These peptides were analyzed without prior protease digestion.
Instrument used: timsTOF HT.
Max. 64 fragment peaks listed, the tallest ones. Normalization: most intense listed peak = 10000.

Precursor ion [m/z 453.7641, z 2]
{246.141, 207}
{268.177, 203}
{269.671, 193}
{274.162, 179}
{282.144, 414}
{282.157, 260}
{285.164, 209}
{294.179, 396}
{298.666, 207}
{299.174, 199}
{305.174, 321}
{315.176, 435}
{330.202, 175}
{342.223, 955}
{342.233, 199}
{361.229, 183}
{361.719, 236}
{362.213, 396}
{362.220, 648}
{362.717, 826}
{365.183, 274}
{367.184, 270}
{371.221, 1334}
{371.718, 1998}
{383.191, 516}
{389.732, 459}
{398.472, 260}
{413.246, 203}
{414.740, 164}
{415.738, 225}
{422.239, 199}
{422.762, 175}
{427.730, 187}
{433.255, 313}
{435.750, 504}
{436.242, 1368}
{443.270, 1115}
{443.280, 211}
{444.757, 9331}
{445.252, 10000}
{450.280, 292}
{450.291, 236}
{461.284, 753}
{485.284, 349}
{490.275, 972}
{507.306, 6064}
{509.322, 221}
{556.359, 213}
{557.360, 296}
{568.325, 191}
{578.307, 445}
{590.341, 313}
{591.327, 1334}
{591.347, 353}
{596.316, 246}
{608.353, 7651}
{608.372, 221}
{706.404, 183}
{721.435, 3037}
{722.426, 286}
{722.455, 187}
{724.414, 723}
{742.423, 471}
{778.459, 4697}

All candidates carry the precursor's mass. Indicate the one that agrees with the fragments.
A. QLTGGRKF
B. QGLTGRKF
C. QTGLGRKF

QGLTGRKF, option B. For the b and y ions, the match counts are 6 for A, 9 for B and 6 for C.

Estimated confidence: secure
Marked peaks: 445.252 is precursor-NH3++, 444.757 is precursor-H2O++, 608.353 is y5+, 507.306 is y4+, 778.459 is y7+, 721.435 is y6+, 371.221 is b7++, 591.327 is y5-NH3+, 443.270 is internal TGRK, 490.275 is y4-NH3+, 342.223 is internal GRK, 724.414 is b7-NH3+, 362.220 is b7-H2O++, 383.191 is b4-NH3+, 389.732 is y7++, 315.176 is internal TGR, 282.144 is b3-NH3+, 294.179 is y2+, 433.255 is y3-NH3+, 590.341 is y5-H2O+, 450.280 is y3+, 596.316 is b6-NH3+, 299.174 is b3+